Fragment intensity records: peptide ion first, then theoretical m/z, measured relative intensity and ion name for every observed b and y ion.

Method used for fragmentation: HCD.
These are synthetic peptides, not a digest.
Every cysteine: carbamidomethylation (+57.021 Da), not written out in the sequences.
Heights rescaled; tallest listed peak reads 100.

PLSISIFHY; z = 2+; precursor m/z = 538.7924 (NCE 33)
182.081   4% y1;
211.144   48% b2;
298.176   30% b3;
319.140   82% y2;
411.260   3% b4;
448.255   6% b8++;
466.208   39% y3;
498.292   3% b5;
579.293   8% y4;
611.376   3% b6;
666.325   36% y5;
758.445   3% b7;
779.409   15% y6;
866.441   100% y7;
979.525   37% y8

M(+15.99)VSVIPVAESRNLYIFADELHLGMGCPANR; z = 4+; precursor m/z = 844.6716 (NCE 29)
175.119   7% y1;
247.111   49% b2;
289.162   3% y2;
334.143   18% b3;
433.212   10% b4;
457.252   10% y4;
546.296   12% b5;
556.758   22% y10++;
613.300   6% y11++;
617.282   4% y5;
674.304   13% y6;
677.821   7% y12++;
735.335   3% y13++;
788.414   3% b14++;
805.344   4% y7;
812.063   3% y21+++;
813.454   4% b8;
838.774   3% b22+++;
844.956   63% b15++;
862.366   51% y8;
878.757   4% y23+++;
900.930   4% y16++;
901.461   6% b24+++;
944.130   100% y25+++;
975.450   26% y9;
981.825   34% y26+++;
1014.848   16% y27+++;
1043.859   59% y28+++;
1076.881   4% y29+++;
1112.509   15% y10;
1257.657   3% b22++;
1415.692   6% y25++;
1469.662   4% y13

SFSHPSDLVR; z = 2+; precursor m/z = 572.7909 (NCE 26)
175.119   7% y1;
235.108   7% b2;
322.140   3% b3;
387.271   8% y3;
412.225   26% y7++;
455.741   33% y8++;
459.199   29% b4;
529.275   4% y9++;
686.383   100% y6;
758.310   4% b7;
823.442   7% y7;
910.474   12% y8;
970.463   3% b9

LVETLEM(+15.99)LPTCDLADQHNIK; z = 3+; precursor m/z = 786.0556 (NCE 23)
147.113   2% y1;
213.160   100% b2;
342.202   27% b3;
374.240   6% y3;
443.250   24% b4;
511.299   6% y4;
556.334   18% b5;
639.357   8% y5;
685.377   10% b6;
706.335   71% y12++;
754.384   10% y6;
762.877   29% y13++;
825.421   10% y7;
832.412   8% b7;
836.395   45% y14++;
900.916   78% y15++;
938.505   6% y8;
945.496   8% b8;
957.458   29% y16++;
1007.982   45% y17++;
1053.532   4% y9;
1072.504   73% y18++;
1411.663   16% y12

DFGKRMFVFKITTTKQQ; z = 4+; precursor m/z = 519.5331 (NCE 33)
147.076   96% y1;
263.103   24% b2;
275.135   22% y2;
302.664   4% b5++;
303.166   7% y5++;
320.124   3% b3;
353.690   8% y6++;
368.184   3% b6++;
403.230   30% y3;
441.718   3% b7++;
457.253   19% b11+++;
474.280   8% y8++;
490.936   8% b12+++;
491.271   43% y12+++;
504.278   65% y4;
543.304   9% y13+++;
547.814   8% y9++;
564.787   18% b9++;
586.003   7% y14+++;
597.348   7% y10++;
600.999   7% b15+++;
604.320   5% b5;
605.010   100% y15+++;
628.834   54% b10++;
643.685   7% b16+++;
654.033   8% y16+++;
670.882   4% y11++;
685.376   15% b11++;
706.373   66% y6;
735.361   3% b6;
735.900   5% b12++;
736.403   5% y12++;
819.457   15% y7;
836.948   4% b14++;
882.429   3% b7;
900.995   5% b15++;
981.497   9% b8;
1128.566   11% b9

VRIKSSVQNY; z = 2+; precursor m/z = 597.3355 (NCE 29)
182.081   27% y1;
256.177   13% b2;
296.124   53% y2;
369.261   7% b3;
424.183   13% y3;
449.777   47% b8++;
497.356   27% b4;
506.799   60% b9++;
584.388   13% b5;
671.420   13% b6;
770.488   60% b7;
898.547   100% b8

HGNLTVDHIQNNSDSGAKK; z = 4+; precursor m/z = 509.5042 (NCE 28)
147.113   19% y1;
195.088   11% b2;
245.653   67% y5++;
262.135   11% b5++;
309.131   19% b3;
346.682   11% y7++;
403.266   41% y4;
422.215   37% b4;
433.553   19% y12+++;
437.712   33% b8++;
448.553   11% b12+++;
477.564   22% b13+++;
490.298   74% y5;
494.254   37% b9++;
523.262   26% b5;
558.283   70% b10++;
605.325   100% y6;
615.305   85% b11++;
622.331   11% b6;
649.826   26% y12++;
672.326   70% b12++;
692.357   52% y7;
707.339   22% y13++;
737.358   26% b7;
756.874   26% y14++;
773.356   33% b14++;
806.400   11% y8;
807.398   15% y15++

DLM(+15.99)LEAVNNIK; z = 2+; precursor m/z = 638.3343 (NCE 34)
147.113   48% y1;
229.118   35% b2;
260.197   22% y2;
294.179   2% y5++;
374.240   17% y3;
376.154   100% b3;
488.283   47% y4;
489.238   5% b4;
524.279   7% y9++;
587.351   33% y5;
618.280   5% b5;
658.388   71% y6;
689.317   3% b6;
787.431   83% y7;
900.515   74% y8;
1016.472   2% b9;
1047.550   11% y9

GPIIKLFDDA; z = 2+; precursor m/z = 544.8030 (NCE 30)
155.081   100% b2;
205.082   31% y2;
268.166   51% b3;
320.109   9% y3;
381.250   13% b4;
442.766   2% b8++;
467.177   7% y4;
500.279   7% b9++;
509.345   4% b5;
516.292   15% y9++;
580.261   10% y5;
622.429   13% b6;
708.356   52% y6;
769.497   13% b7;
821.440   89% y7;
884.524   16% b8;
934.524   44% y8;
999.551   12% b9

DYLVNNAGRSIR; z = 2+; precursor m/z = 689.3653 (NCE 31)
175.119   33% y1;
279.098   26% b2;
288.203   3% y2;
330.201   1% y6++;
375.235   4% y3;
392.182   20% b3;
444.244   3% y8++;
491.250   3% b4;
493.778   3% y9++;
550.320   7% y10++;
631.852   100% y11++;
887.481   6% y8;
986.549   3% y9;
1003.496   2% b9;
1090.528   2% b10;
1203.612   8% b11

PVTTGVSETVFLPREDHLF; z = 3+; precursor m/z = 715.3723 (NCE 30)
166.086   23% y1;
197.128   100% b2;
279.170   18% y2;
298.176   39% b3;
399.224   6% b4;
416.229   6% y3;
456.245   6% b5;
513.772   3% y8++;
531.256   6% y4;
555.314   13% b6;
587.306   6% y9++;
636.840   3% y10++;
642.346   5% b7;
687.364   9% y11++;
751.886   7% y12++;
771.388   9% b8;
795.402   27% y13++;
844.936   9% y14++;
864.944   13% b16++;
873.446   24% y15++;
913.453   72% y7;
923.970   21% y16++;
933.473   19% b17++;
971.504   4% b10;
974.494   47% y17++;
1024.028   7% y18++;
1026.537   30% y8;
1118.573   4% b11;
1173.605   43% y9;
1272.674   11% y10;
1373.721   13% y11;
1502.764   4% y12;
1589.796   9% y13

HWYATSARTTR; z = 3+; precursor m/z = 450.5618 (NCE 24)
175.119   2% y1;
324.146   17% b2;
432.238   7% y8++;
487.209   1% b3;
513.770   83% y9++;
606.810   100% y10++